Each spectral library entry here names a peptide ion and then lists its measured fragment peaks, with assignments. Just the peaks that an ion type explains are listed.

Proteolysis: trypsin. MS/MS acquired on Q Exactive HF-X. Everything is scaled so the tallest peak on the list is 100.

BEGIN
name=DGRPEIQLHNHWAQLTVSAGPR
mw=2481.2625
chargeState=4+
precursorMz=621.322
# m/e, int, Ion
101.071, 22, imm(Q)
110.071, 20, imm(H)
159.091, 37, imm(W)
173.128, 13, TV-CO internal
175.118, 17, y1
201.123, 7, TV internal
226.118, 7, AGP internal
255.144, 8, y2-NH3
312.166, 11, y3-NH3
329.157, 6, b3
329.192, 21, y3
400.229, 28, y4
487.261, 100, y5
495.244, 13, b12^3
518.923, 15, b13^3
523.771, 5, b9^2
555.250, 9, b5
561.608, 32, b14^3
580.792, 13, b10^2
586.329, 62, y6
649.322, 53, b11^2
668.334, 7, b6
687.377, 57, y7
742.361, 20, b12^2
769.367, 8, b13-NH3^2
777.880, 57, b13^2
796.395, 8, b7
800.461, 23, y8
833.398, 5, b14-NH3^2
841.909, 53, b14^2
898.451, 8, b15^2
909.477, 9, b8
928.520, 11, y9
939.969, 15, b16-H2O^2
1046.536, 7, b9
1160.580, 9, b10
END
Posterior probability: 0.99

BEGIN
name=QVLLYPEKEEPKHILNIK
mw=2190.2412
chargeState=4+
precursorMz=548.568
# m/e, int, Ion
110.072, 6, imm(H)
129.102, 19, y1-H2O
130.086, 7, y1-NH3
136.076, 100, imm(Y)
147.113, 13, y1
200.140, 54, a2
210.124, 3, b2-H2O
228.134, 22, b2
260.197, 4, y2
323.208, 5, b3-H2O
324.192, 4, b3-NH3
341.218, 12, b3
369.237, 6, y6^2
436.292, 5, b4-H2O
481.811, 4, y8^2
487.323, 3, y4
525.635, 11, y13^3
544.316, 3, p-NH3^4
579.990, 5, y14^3
599.355, 3, b5-H2O
600.406, 4, y5
613.284, 2, PEKEE internal
674.900, 4, y11^2
737.470, 3, y6
739.421, 3, y12^2
787.949, 13, y13^2
962.614, 2, y8
END
Posterior probability: 0.99

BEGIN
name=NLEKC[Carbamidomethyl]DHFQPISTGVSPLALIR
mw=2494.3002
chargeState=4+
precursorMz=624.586
# m/e, int, Ion
102.055, 10, imm(E)
110.071, 14, imm(H)
120.081, 32, imm(F)
129.102, 47, GV-CO internal
157.097, 11, GV internal
159.112, 10, VS-CO internal
173.128, 6, IS-CO internal
175.119, 23, y1
183.113, 7, IS-H2O internal
183.149, 39, PI-CO internal
185.092, 8, SP internal
187.107, 8, VS internal
200.139, 31, a2
201.123, 7, IS internal
211.144, 16, PI internal
228.134, 16, b2
244.128, 8, GVS internal
282.180, 8, PLA internal
288.203, 8, y2
298.175, 10, PIS internal
341.733, 43, y6^2
357.175, 7, b3
385.249, 13, y7^2
401.286, 16, y3
472.323, 58, y4
585.407, 43, y5
586.760, 28, b9^2
635.285, 10, b10^2
682.459, 100, y6
691.828, 14, b11^2
769.491, 43, y7
805.374, 8, b14-H2O^2
814.379, 16, b14^2
897.387, 6, b7
1172.512, 17, b9
END
Posterior probability: 0.99

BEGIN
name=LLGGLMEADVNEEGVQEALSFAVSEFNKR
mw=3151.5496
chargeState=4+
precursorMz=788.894
# m/e, int, Ion
101.071, 15, imm(Q)
102.055, 42, imm(E)
120.081, 49, imm(F)
129.102, 45, GV-CO internal
157.097, 14, GV internal
175.118, 20, y1
187.107, 14, VS internal
199.180, 68, a2
214.119, 11, VN internal
226.082, 15, NE-H2O internal
227.175, 26, b2
228.134, 24, VQ internal
244.092, 27, NE internal
258.107, 19, QE internal
261.089, 19, ME internal
298.103, 10, EAD-H2O internal
316.113, 12, EAD internal
329.145, 30, DVN internal
341.218, 24, b4
426.306, 16, a5
447.152, 11, MEAD internal
454.302, 13, b5
564.323, 16, y4
592.804, 27, y10^2
649.346, 18, y11^2
684.867, 28, y12^2
693.366, 12, y5
714.381, 12, b7
749.387, 26, y13^2
780.398, 77, y6
785.417, 12, b8
804.410, 23, y14-H2O^2
804.907, 52, y14-NH3^2
813.416, 64, y14^2
879.465, 40, y7
891.460, 47, y16^2
900.446, 49, b9
950.502, 65, y8
955.978, 29, y17^2
1020.504, 16, y18^2
1077.522, 15, y19^2
1097.572, 48, y9
1113.551, 12, b11
1184.602, 100, y10
1297.687, 39, y11
1368.719, 24, y12
1497.753, 18, y13
END
Posterior probability: 0.99

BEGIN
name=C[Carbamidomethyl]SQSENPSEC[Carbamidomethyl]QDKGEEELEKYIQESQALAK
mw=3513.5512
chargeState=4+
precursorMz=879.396
# m/e, int, Ion
101.071, 44, imm(Q)
102.055, 12, imm(E)
129.102, 100, y1-H2O
130.086, 17, y1-NH3
133.043, 45, a1
136.076, 25, imm(Y)
147.113, 36, y1
198.087, 7, SQ-H2O internal
199.071, 10, SE-H2O internal
216.098, 19, SQ internal
217.082, 9, SE internal
218.150, 32, y2
220.075, 42, a2
230.059, 8, b2-H2O
240.134, 17, EK-H2O internal
244.093, 6, EN internal
248.070, 38, b2
258.145, 8, EK internal
331.125, 8, SEN internal
331.233, 14, y3
358.118, 31, b3-H2O
359.099, 7, b3-NH3
376.128, 30, b3
402.271, 12, y4
445.150, 10, b4-H2O
463.160, 13, b4
574.192, 9, b5-H2O
592.203, 6, b5
617.361, 18, y6
639.856, 15, y11^2
706.245, 10, b6
717.250, 10, PSEC[Carbamidomethyl]QD internal
746.405, 19, y7
857.440, 11, y8-NH3
874.463, 36, y8
875.142, 8, p-NH3^4
937.111, 53, y24^3
975.125, 20, y25^3
982.991, 10, y17^2
987.546, 33, y9
1018.145, 7, y26^3
1047.041, 8, y18^2
1047.155, 19, y27^3
1150.611, 40, y10
1248.601, 8, y21^2
1278.710, 9, y11
1405.166, 10, y24^2
END
Posterior probability: 0.99